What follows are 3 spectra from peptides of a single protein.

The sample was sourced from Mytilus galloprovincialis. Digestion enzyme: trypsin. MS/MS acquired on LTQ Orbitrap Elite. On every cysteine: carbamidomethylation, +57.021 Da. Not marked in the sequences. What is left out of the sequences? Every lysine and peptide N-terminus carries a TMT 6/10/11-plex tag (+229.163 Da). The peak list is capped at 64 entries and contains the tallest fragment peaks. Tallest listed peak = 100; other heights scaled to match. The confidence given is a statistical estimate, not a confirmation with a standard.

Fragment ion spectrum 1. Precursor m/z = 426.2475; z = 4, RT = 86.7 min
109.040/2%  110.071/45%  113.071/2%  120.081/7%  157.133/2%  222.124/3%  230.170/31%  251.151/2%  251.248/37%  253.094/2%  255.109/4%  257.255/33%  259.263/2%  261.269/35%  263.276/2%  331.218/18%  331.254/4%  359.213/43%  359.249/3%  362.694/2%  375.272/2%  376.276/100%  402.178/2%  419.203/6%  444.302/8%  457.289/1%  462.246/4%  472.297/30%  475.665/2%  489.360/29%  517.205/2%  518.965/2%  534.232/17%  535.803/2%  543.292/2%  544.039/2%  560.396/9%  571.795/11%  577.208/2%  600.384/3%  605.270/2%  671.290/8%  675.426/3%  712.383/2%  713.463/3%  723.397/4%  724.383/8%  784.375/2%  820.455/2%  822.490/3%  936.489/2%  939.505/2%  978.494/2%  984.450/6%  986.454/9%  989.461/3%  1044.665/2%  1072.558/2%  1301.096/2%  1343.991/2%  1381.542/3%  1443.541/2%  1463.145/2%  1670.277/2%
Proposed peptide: ELHDRFDALK
Confidence: near certain, 99%
Fragment annotation:
109.040/2%(unassigned)  110.071/45%(immonium H)  113.071/2%(unassigned)  120.081/7%(immonium F)  157.133/2%(unassigned)  222.124/3%(unassigned)  230.170/31%(intact tag)  251.151/2%(int(LH))  251.248/37%(unassigned)  253.094/2%(int(HD))  255.109/4%(unassigned)  257.255/33%(unassigned)  259.263/2%(unassigned)  261.269/35%(unassigned)  263.276/2%(unassigned)  331.218/18%(a1)  331.254/4%(unassigned)  359.213/43%(b1)  359.249/3%(y1-NH3)  362.694/2%(b4++)  375.272/2%(unassigned)  376.276/100%(y1)  402.178/2%(unassigned)  419.203/6%(int(DRF))  444.302/8%(a2)  457.289/1%(unassigned)  462.246/4%(unassigned)  472.297/30%(b2)  475.665/2%(unassigned)  489.360/29%(y2)  517.205/2%(unassigned)  518.965/2%(unassigned)  534.232/17%(int(DRFD))  535.803/2%(unassigned)  543.292/2%(unassigned)  544.039/2%(unassigned)  560.396/9%(y3)  571.795/11%(b7++)  577.208/2%(unassigned)  600.384/3%(unassigned)  605.270/2%(unassigned)  671.290/8%(unassigned)  675.426/3%(y4)  712.383/2%(unassigned)  713.463/3%(unassigned)  723.397/4%(unassigned)  724.383/8%(b4)  784.375/2%(unassigned)  820.455/2%(unassigned)  822.490/3%(y5)  936.489/2%(unassigned)  939.505/2%(unassigned)  978.494/2%(unassigned)  984.450/6%(unassigned)  986.454/9%(unassigned)  989.461/3%(unassigned)  1044.665/2%(unassigned)  1072.558/2%(unassigned)  1301.096/2%(unassigned)  1343.991/2%(unassigned)  1381.542/3%(unassigned)  1443.541/2%(unassigned)  1463.145/2%(unassigned)  1670.277/2%(unassigned)

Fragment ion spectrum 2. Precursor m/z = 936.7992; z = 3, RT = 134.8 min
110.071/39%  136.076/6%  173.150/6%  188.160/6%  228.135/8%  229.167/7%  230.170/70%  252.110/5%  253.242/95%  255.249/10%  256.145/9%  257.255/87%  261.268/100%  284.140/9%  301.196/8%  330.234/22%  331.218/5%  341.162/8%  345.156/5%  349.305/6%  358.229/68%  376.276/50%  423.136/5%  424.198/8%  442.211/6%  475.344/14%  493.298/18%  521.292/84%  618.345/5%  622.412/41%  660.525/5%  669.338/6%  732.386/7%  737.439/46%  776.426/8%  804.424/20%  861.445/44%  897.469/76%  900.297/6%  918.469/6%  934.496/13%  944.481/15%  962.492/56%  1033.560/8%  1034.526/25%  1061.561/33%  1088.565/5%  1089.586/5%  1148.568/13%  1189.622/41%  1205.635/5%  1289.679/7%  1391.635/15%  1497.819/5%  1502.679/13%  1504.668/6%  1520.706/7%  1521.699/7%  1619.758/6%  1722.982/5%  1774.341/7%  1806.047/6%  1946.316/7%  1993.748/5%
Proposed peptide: QYPWGTVQVENENHCDFVK
Confidence: near certain, 99%
Fragment annotation:
110.071/39%(immonium H)  136.076/6%(immonium Y)  173.150/6%(unassigned)  188.160/6%(unassigned)  228.135/8%(int(VQ))  229.167/7%(unassigned)  230.170/70%(intact tag)  252.110/5%(int(NH))  253.242/95%(unassigned)  255.249/10%(unassigned)  256.145/9%(int(PW-CO))  257.255/87%(unassigned)  261.268/100%(unassigned)  284.140/9%(int(PW))  301.196/8%(unassigned)  330.234/22%(a1)  331.218/5%(unassigned)  341.162/8%(int(PWG))  345.156/5%(int(WGT))  349.305/6%(unassigned)  358.229/68%(b1)  376.276/50%(y1)  423.136/5%(int(CDF))  424.198/8%(unassigned)  442.211/6%(int(PWGT))  475.344/14%(y2)  493.298/18%(a2)  521.292/84%(b2)  618.345/5%(b3)  622.412/41%(y3)  660.525/5%(unassigned)  669.338/6%(int(PWGTVQ))  732.386/7%(unassigned)  737.439/46%(y4)  776.426/8%(a4)  804.424/20%(b4)  861.445/44%(b5)  897.469/76%(y5)  900.297/6%(unassigned)  918.469/6%(unassigned)  934.496/13%(a6)  944.481/15%(b6-H2O)  962.492/56%(b6)  1033.560/8%(a7)  1034.526/25%(y6)  1061.561/33%(b7)  1088.565/5%(unassigned)  1089.586/5%(unassigned)  1148.568/13%(y7)  1189.622/41%(b8)  1205.635/5%(unassigned)  1289.679/7%(unassigned)  1391.635/15%(unassigned)  1497.819/5%(unassigned)  1502.679/13%(y10-H2O)  1504.668/6%(unassigned)  1520.706/7%(y10)  1521.699/7%(y10 isotope)  1619.758/6%(y11)  1722.982/5%(unassigned)  1774.341/7%(unassigned)  1806.047/6%(unassigned)  1946.316/7%(unassigned)  1993.748/5%(unassigned)

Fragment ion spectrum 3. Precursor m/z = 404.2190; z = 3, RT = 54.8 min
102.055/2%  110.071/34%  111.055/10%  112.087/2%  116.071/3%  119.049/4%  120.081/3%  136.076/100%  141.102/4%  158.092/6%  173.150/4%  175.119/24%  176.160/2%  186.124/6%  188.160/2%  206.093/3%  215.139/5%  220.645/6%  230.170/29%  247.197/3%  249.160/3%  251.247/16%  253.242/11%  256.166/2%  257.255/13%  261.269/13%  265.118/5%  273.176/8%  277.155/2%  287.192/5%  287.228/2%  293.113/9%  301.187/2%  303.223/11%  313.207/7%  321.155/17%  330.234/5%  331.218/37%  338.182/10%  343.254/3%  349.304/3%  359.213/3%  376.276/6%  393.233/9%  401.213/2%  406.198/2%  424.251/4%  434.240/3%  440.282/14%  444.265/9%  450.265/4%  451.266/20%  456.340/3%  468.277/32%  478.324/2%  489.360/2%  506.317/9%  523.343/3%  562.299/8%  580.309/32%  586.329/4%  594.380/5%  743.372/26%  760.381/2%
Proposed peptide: THYELYR
Confidence: near certain, 99%
Fragment annotation:
102.055/2%(immonium E)  110.071/34%(immonium H)  111.055/10%(unassigned)  112.087/2%(immonium R-NH3)  116.071/3%(unassigned)  119.049/4%(unassigned)  120.081/3%(unassigned)  136.076/100%(immonium Y)  141.102/4%(unassigned)  158.092/6%(y1-NH3)  173.150/4%(unassigned)  175.119/24%(y1)  176.160/2%(unassigned)  186.124/6%(unassigned)  188.160/2%(unassigned)  206.093/3%(unassigned)  215.139/5%(unassigned)  220.645/6%(unassigned)  230.170/29%(intact tag)  247.197/3%(unassigned)  249.160/3%(int(LY-CO))  251.247/16%(unassigned)  253.242/11%(unassigned)  256.166/2%(unassigned)  257.255/13%(unassigned)  261.269/13%(unassigned)  265.118/5%(int(YE-CO))  273.176/8%(unassigned)  277.155/2%(int(LY))  287.192/5%(unassigned)  287.228/2%(unassigned)  293.113/9%(int(YE))  301.187/2%(unassigned)  303.223/11%(a1)  313.207/7%(unassigned)  321.155/17%(y2-NH3)  330.234/5%(unassigned)  331.218/37%(b1)  338.182/10%(y2)  343.254/3%(unassigned)  349.304/3%(unassigned)  359.213/3%(unassigned)  376.276/6%(unassigned)  393.233/9%(unassigned)  401.213/2%(unassigned)  406.198/2%(int(YEL))  424.251/4%(unassigned)  434.240/3%(y3-NH3)  440.282/14%(a2)  444.265/9%(unassigned)  450.265/4%(b2-H2O)  451.266/20%(y3)  456.340/3%(unassigned)  468.277/32%(b2)  478.324/2%(unassigned)  489.360/2%(unassigned)  506.317/9%(unassigned)  523.343/3%(unassigned)  562.299/8%(y4-H2O)  580.309/32%(y4)  586.329/4%(unassigned)  594.380/5%(unassigned)  743.372/26%(y5)  760.381/2%(b4)

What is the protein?
Septin (MGAL_10B044968, A0A8B6BFN0).

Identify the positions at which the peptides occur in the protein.
QYPWGTVQVENENHCDFVK (264-282), THYELYR (302-308), ELHDRFDALK (368-377).

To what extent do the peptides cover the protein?
36 of the 421 residues, or 9%.